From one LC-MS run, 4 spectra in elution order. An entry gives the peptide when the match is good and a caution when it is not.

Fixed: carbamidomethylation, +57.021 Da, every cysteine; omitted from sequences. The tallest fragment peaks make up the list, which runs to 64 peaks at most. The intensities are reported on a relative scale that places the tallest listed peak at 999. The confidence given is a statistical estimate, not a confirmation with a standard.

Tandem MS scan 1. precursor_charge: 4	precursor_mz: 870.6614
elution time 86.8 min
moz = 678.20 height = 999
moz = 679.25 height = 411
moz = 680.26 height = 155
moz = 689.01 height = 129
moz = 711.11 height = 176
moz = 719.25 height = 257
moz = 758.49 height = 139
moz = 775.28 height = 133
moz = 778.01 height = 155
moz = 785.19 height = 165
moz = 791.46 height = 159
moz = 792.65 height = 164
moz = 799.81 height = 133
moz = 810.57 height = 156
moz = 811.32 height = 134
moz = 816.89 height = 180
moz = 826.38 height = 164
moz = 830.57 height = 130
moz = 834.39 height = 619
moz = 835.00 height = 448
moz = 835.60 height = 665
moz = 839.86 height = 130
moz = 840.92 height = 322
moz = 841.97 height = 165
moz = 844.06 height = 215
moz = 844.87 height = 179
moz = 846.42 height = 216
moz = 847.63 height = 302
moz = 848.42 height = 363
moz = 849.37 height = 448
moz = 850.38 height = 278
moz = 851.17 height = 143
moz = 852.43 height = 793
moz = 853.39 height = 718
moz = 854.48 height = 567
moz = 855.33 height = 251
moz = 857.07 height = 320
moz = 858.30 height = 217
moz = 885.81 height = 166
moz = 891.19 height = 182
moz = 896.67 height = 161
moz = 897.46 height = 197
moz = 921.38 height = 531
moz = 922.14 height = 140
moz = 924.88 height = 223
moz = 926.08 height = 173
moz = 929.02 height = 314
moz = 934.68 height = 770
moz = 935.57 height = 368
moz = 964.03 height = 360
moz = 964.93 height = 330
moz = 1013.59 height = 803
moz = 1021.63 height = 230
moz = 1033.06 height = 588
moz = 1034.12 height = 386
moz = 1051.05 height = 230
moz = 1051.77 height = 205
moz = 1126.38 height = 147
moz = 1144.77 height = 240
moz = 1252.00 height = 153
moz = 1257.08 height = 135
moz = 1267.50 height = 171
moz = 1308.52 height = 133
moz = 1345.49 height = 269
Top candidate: VLDFCSHHPESLNTFAWLFDDVGIPQDYR with an M+1 precursor - likely
Precursor neutral mass: 3478.616 Da (M+1 peak)
Annotated peaks:
moz = 678.20 height = 999 assignment = y5
moz = 679.25 height = 411 assignment = y5 isotope
moz = 680.26 height = 155 assignment = ?
moz = 689.01 height = 129 assignment = ?
moz = 711.11 height = 176 assignment = ?
moz = 719.25 height = 257 assignment = ?
moz = 758.49 height = 139 assignment = ?
moz = 775.28 height = 133 assignment = ?
moz = 778.01 height = 155 assignment = ?
moz = 785.19 height = 165 assignment = ?
moz = 791.46 height = 159 assignment = y6
moz = 792.65 height = 164 assignment = ?
moz = 799.81 height = 133 assignment = ?
moz = 810.57 height = 156 assignment = ?
moz = 811.32 height = 134 assignment = ?
moz = 816.89 height = 180 assignment = ?
moz = 826.38 height = 164 assignment = ?
moz = 830.57 height = 130 assignment = ?
moz = 834.39 height = 619 assignment = ?
moz = 835.00 height = 448 assignment = ?
moz = 835.60 height = 665 assignment = ?
moz = 839.86 height = 130 assignment = ?
moz = 840.92 height = 322 assignment = ?
moz = 841.97 height = 165 assignment = ?
moz = 844.06 height = 215 assignment = ?
moz = 844.87 height = 179 assignment = ?
moz = 846.42 height = 216 assignment = ?
moz = 847.63 height = 302 assignment = ?
moz = 848.42 height = 363 assignment = y7
moz = 849.37 height = 448 assignment = ?
moz = 850.38 height = 278 assignment = ?
moz = 851.17 height = 143 assignment = ?
moz = 852.43 height = 793 assignment = ?
moz = 853.39 height = 718 assignment = ?
moz = 854.48 height = 567 assignment = ?
moz = 855.33 height = 251 assignment = ?
moz = 857.07 height = 320 assignment = ?
moz = 858.30 height = 217 assignment = ?
moz = 885.81 height = 166 assignment = ?
moz = 891.19 height = 182 assignment = ?
moz = 896.67 height = 161 assignment = ?
moz = 897.46 height = 197 assignment = ?
moz = 921.38 height = 531 assignment = y15++
moz = 922.14 height = 140 assignment = ?
moz = 924.88 height = 223 assignment = ?
moz = 926.08 height = 173 assignment = ?
moz = 929.02 height = 314 assignment = ?
moz = 934.68 height = 770 assignment = b24+++
moz = 935.57 height = 368 assignment = ?
moz = 964.03 height = 360 assignment = ?
moz = 964.93 height = 330 assignment = ?
moz = 1013.59 height = 803 assignment = ?
moz = 1021.63 height = 230 assignment = b17++
moz = 1033.06 height = 588 assignment = ?
moz = 1034.12 height = 386 assignment = ?
moz = 1051.05 height = 230 assignment = ?
moz = 1051.77 height = 205 assignment = ?
moz = 1126.38 height = 147 assignment = ?
moz = 1144.77 height = 240 assignment = ?
moz = 1252.00 height = 153 assignment = ?
moz = 1257.08 height = 135 assignment = ?
moz = 1267.50 height = 171 assignment = ?
moz = 1308.52 height = 133 assignment = ?
moz = 1345.49 height = 269 assignment = ?

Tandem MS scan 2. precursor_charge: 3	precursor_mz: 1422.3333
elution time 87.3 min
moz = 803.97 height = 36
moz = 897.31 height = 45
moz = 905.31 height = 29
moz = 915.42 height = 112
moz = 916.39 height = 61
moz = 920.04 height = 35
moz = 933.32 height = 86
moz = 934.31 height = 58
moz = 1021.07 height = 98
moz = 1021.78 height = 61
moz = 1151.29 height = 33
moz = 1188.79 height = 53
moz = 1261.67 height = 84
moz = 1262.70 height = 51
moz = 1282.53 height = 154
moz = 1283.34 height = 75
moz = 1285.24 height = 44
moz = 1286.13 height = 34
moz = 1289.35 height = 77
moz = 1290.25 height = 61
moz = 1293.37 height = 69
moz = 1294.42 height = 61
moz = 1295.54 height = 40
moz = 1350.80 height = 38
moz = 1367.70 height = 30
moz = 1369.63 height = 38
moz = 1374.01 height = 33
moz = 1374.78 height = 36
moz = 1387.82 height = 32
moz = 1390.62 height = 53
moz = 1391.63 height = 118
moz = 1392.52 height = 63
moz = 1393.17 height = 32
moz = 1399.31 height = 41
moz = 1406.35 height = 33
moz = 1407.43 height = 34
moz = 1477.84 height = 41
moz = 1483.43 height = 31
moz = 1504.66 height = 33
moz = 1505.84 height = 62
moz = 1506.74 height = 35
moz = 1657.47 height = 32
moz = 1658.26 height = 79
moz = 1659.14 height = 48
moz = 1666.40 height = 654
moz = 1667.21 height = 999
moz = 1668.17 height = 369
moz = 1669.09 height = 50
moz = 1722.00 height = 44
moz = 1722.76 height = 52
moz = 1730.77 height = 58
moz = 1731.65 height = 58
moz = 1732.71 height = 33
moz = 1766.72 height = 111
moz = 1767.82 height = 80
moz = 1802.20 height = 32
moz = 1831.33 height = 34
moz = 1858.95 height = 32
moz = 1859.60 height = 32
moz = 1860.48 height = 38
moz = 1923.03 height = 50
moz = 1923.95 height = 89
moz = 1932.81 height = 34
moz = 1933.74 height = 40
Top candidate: LTSVFGGAAEPPQGGNPDSNTLISDMTTVICLDDYHSLDR with an M+1 precursor - likely; LTSVFGGAAEPPQGGNPDSN[Deamidated]TLISDMTTVICLDDYHSLDR - long shot
The extra dalton could be deamidation or an isotope peak.
Precursor neutral mass: 4263.978 Da (M+1 peak)
Annotated peaks (top candidate):
moz = 803.97 height = 36 assignment = ?
moz = 897.31 height = 45 assignment = ?
moz = 905.31 height = 29 assignment = y7
moz = 915.42 height = 112 assignment = b10-H2O
moz = 916.39 height = 61 assignment = b10-H2O isotope
moz = 920.04 height = 35 assignment = ?
moz = 933.32 height = 86 assignment = b10
moz = 934.31 height = 58 assignment = b10 isotope
moz = 1021.07 height = 98 assignment = y17++
moz = 1021.78 height = 61 assignment = ?
moz = 1151.29 height = 33 assignment = ?
moz = 1188.79 height = 53 assignment = ?
moz = 1261.67 height = 84 assignment = ?
moz = 1262.70 height = 51 assignment = ?
moz = 1282.53 height = 154 assignment = y36-H2O+++
moz = 1283.34 height = 75 assignment = ?
moz = 1285.24 height = 44 assignment = y22++
moz = 1286.13 height = 34 assignment = ?
moz = 1289.35 height = 77 assignment = ?
moz = 1290.25 height = 61 assignment = ?
moz = 1293.37 height = 69 assignment = y10
moz = 1294.42 height = 61 assignment = y10 isotope
moz = 1295.54 height = 40 assignment = ?
moz = 1350.80 height = 38 assignment = ?
moz = 1367.70 height = 30 assignment = ?
moz = 1369.63 height = 38 assignment = b15
moz = 1374.01 height = 33 assignment = ?
moz = 1374.78 height = 36 assignment = ?
moz = 1387.82 height = 32 assignment = ?
moz = 1390.62 height = 53 assignment = ?
moz = 1391.63 height = 118 assignment = y24++
moz = 1392.52 height = 63 assignment = ?
moz = 1393.17 height = 32 assignment = ?
moz = 1399.31 height = 41 assignment = ?
moz = 1406.35 height = 33 assignment = ?
moz = 1407.43 height = 34 assignment = ?
moz = 1477.84 height = 41 assignment = ?
moz = 1483.43 height = 31 assignment = ?
moz = 1504.66 height = 33 assignment = ?
moz = 1505.84 height = 62 assignment = ?
moz = 1506.74 height = 35 assignment = ?
moz = 1657.47 height = 32 assignment = ?
moz = 1658.26 height = 79 assignment = ?
moz = 1659.14 height = 48 assignment = ?
moz = 1666.40 height = 654 assignment = y30++
moz = 1667.21 height = 999 assignment = ?
moz = 1668.17 height = 369 assignment = ?
moz = 1669.09 height = 50 assignment = ?
moz = 1722.00 height = 44 assignment = ?
moz = 1722.76 height = 52 assignment = ?
moz = 1730.77 height = 58 assignment = y31++
moz = 1731.65 height = 58 assignment = ?
moz = 1732.71 height = 33 assignment = ?
moz = 1766.72 height = 111 assignment = y32++
moz = 1767.82 height = 80 assignment = ?
moz = 1802.20 height = 32 assignment = ?
moz = 1831.33 height = 34 assignment = ?
moz = 1858.95 height = 32 assignment = y35++
moz = 1859.60 height = 32 assignment = ?
moz = 1860.48 height = 38 assignment = ?
moz = 1923.03 height = 50 assignment = ?
moz = 1923.95 height = 89 assignment = ?
moz = 1932.81 height = 34 assignment = ?
moz = 1933.74 height = 40 assignment = ?

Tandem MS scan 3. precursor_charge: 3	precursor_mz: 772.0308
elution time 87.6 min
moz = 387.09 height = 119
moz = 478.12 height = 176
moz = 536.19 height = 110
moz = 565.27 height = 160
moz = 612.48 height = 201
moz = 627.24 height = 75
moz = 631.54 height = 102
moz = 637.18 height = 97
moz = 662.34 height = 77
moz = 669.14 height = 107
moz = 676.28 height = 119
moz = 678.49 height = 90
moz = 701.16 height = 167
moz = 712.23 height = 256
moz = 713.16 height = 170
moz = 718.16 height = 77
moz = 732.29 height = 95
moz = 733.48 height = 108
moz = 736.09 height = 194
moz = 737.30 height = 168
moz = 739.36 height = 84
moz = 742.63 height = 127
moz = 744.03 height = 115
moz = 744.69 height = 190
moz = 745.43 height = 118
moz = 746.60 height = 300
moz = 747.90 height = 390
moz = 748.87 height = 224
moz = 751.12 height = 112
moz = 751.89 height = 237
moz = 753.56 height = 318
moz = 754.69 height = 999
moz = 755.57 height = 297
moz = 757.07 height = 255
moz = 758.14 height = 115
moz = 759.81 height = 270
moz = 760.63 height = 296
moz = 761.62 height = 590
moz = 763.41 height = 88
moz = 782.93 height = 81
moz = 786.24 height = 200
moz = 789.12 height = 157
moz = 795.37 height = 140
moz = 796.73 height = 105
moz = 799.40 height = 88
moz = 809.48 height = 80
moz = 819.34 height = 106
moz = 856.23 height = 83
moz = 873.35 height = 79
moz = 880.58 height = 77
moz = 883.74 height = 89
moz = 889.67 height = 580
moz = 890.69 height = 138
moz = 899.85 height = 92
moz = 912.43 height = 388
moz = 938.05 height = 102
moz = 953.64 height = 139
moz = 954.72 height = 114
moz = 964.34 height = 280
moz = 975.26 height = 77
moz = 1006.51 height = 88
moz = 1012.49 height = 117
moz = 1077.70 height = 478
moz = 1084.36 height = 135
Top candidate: GLMSFPDAGPTSTDFIEDWVK with an M+1 precursor - toss-up
Precursor neutral mass: 2313.071 Da (M+1 peak)
Annotated peaks:
moz = 387.09 height = 119 assignment = ?
moz = 478.12 height = 176 assignment = ?
moz = 536.19 height = 110 assignment = b5
moz = 565.27 height = 160 assignment = ?
moz = 612.48 height = 201 assignment = ?
moz = 627.24 height = 75 assignment = ?
moz = 631.54 height = 102 assignment = ?
moz = 637.18 height = 97 assignment = ?
moz = 662.34 height = 77 assignment = ?
moz = 669.14 height = 107 assignment = ?
moz = 676.28 height = 119 assignment = y5
moz = 678.49 height = 90 assignment = ?
moz = 701.16 height = 167 assignment = ?
moz = 712.23 height = 256 assignment = ?
moz = 713.16 height = 170 assignment = ?
moz = 718.16 height = 77 assignment = ?
moz = 732.29 height = 95 assignment = ?
moz = 733.48 height = 108 assignment = ?
moz = 736.09 height = 194 assignment = ?
moz = 737.30 height = 168 assignment = ?
moz = 739.36 height = 84 assignment = ?
moz = 742.63 height = 127 assignment = ?
moz = 744.03 height = 115 assignment = ?
moz = 744.69 height = 190 assignment = ?
moz = 745.43 height = 118 assignment = ?
moz = 746.60 height = 300 assignment = ?
moz = 747.90 height = 390 assignment = y13++
moz = 748.87 height = 224 assignment = ?
moz = 751.12 height = 112 assignment = ?
moz = 751.89 height = 237 assignment = ?
moz = 753.56 height = 318 assignment = ?
moz = 754.69 height = 999 assignment = ?
moz = 755.57 height = 297 assignment = ?
moz = 757.07 height = 255 assignment = ?
moz = 758.14 height = 115 assignment = ?
moz = 759.81 height = 270 assignment = ?
moz = 760.63 height = 296 assignment = ?
moz = 761.62 height = 590 assignment = ?
moz = 763.41 height = 88 assignment = ?
moz = 782.93 height = 81 assignment = ?
moz = 786.24 height = 200 assignment = ?
moz = 789.12 height = 157 assignment = ?
moz = 795.37 height = 140 assignment = ?
moz = 796.73 height = 105 assignment = ?
moz = 799.40 height = 88 assignment = ?
moz = 809.48 height = 80 assignment = ?
moz = 819.34 height = 106 assignment = b8 or b16++
moz = 856.23 height = 83 assignment = ?
moz = 873.35 height = 79 assignment = ?
moz = 880.58 height = 77 assignment = y16-H2O++
moz = 883.74 height = 89 assignment = ?
moz = 889.67 height = 580 assignment = y16++
moz = 890.69 height = 138 assignment = ?
moz = 899.85 height = 92 assignment = ?
moz = 912.43 height = 388 assignment = ?
moz = 938.05 height = 102 assignment = ?
moz = 953.64 height = 139 assignment = ?
moz = 954.72 height = 114 assignment = ?
moz = 964.34 height = 280 assignment = ?
moz = 975.26 height = 77 assignment = ?
moz = 1006.51 height = 88 assignment = y18++
moz = 1012.49 height = 117 assignment = ?
moz = 1077.70 height = 478 assignment = ?
moz = 1084.36 height = 135 assignment = ?

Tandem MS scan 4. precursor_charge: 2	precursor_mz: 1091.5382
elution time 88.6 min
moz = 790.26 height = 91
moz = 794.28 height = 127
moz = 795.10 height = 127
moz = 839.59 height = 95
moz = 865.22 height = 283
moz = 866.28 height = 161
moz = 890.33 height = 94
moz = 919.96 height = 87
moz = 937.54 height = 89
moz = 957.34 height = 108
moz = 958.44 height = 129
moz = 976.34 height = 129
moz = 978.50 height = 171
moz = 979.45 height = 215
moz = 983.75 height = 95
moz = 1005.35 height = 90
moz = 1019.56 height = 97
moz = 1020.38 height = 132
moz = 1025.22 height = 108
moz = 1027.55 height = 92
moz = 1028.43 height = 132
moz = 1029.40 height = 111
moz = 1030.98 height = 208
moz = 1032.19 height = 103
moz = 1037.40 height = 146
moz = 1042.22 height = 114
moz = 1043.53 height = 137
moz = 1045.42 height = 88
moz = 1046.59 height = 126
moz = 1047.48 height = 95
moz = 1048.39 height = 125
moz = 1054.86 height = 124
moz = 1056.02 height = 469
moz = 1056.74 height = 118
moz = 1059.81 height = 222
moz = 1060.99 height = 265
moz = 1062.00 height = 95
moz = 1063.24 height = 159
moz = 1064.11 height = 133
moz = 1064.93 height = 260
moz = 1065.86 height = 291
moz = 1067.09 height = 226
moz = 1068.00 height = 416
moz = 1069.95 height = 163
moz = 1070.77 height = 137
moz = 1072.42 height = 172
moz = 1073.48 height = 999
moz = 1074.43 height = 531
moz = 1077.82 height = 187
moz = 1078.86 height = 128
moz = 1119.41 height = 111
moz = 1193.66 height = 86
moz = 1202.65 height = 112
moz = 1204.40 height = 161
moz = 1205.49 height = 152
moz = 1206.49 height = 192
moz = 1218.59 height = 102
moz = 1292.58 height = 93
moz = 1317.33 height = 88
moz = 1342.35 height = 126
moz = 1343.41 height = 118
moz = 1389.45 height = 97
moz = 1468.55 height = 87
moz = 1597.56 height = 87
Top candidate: PSWDVEYVEVIAFTDNAVK - likely
Precursor neutral mass: 2181.062 Da
Annotated peaks:
moz = 790.26 height = 91 assignment = ?
moz = 794.28 height = 127 assignment = y7
moz = 795.10 height = 127 assignment = ?
moz = 839.59 height = 95 assignment = ?
moz = 865.22 height = 283 assignment = y8
moz = 866.28 height = 161 assignment = y8 isotope
moz = 890.33 height = 94 assignment = ?
moz = 919.96 height = 87 assignment = ?
moz = 937.54 height = 89 assignment = ?
moz = 957.34 height = 108 assignment = ?
moz = 958.44 height = 129 assignment = b8-H2O
moz = 976.34 height = 129 assignment = b8
moz = 978.50 height = 171 assignment = y9
moz = 979.45 height = 215 assignment = ?
moz = 983.75 height = 95 assignment = ?
moz = 1005.35 height = 90 assignment = ?
moz = 1019.56 height = 97 assignment = ?
moz = 1020.38 height = 132 assignment = ?
moz = 1025.22 height = 108 assignment = ?
moz = 1027.55 height = 92 assignment = ?
moz = 1028.43 height = 132 assignment = ?
moz = 1029.40 height = 111 assignment = ?
moz = 1030.98 height = 208 assignment = ?
moz = 1032.19 height = 103 assignment = ?
moz = 1037.40 height = 146 assignment = ?
moz = 1042.22 height = 114 assignment = ?
moz = 1043.53 height = 137 assignment = ?
moz = 1045.42 height = 88 assignment = ?
moz = 1046.59 height = 126 assignment = ?
moz = 1047.48 height = 95 assignment = ?
moz = 1048.39 height = 125 assignment = ?
moz = 1054.86 height = 124 assignment = ?
moz = 1056.02 height = 469 assignment = ?
moz = 1056.74 height = 118 assignment = ?
moz = 1059.81 height = 222 assignment = ?
moz = 1060.99 height = 265 assignment = ?
moz = 1062.00 height = 95 assignment = ?
moz = 1063.24 height = 159 assignment = ?
moz = 1064.11 height = 133 assignment = ?
moz = 1064.93 height = 260 assignment = ?
moz = 1065.86 height = 291 assignment = ?
moz = 1067.09 height = 226 assignment = ?
moz = 1068.00 height = 416 assignment = ?
moz = 1069.95 height = 163 assignment = ?
moz = 1070.77 height = 137 assignment = ?
moz = 1072.42 height = 172 assignment = ?
moz = 1073.48 height = 999 assignment = ?
moz = 1074.43 height = 531 assignment = ?
moz = 1077.82 height = 187 assignment = ?
moz = 1078.86 height = 128 assignment = ?
moz = 1119.41 height = 111 assignment = ?
moz = 1193.66 height = 86 assignment = ?
moz = 1202.65 height = 112 assignment = ?
moz = 1204.40 height = 161 assignment = b10
moz = 1205.49 height = 152 assignment = b10 isotope
moz = 1206.49 height = 192 assignment = y11
moz = 1218.59 height = 102 assignment = ?
moz = 1292.58 height = 93 assignment = ?
moz = 1317.33 height = 88 assignment = ?
moz = 1342.35 height = 126 assignment = ?
moz = 1343.41 height = 118 assignment = ?
moz = 1389.45 height = 97 assignment = ?
moz = 1468.55 height = 87 assignment = y13
moz = 1597.56 height = 87 assignment = y14

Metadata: Cleaved with trypsin. Note that fragmentation was by CID. Expect fragment mass errors of up to 0.5 m/z.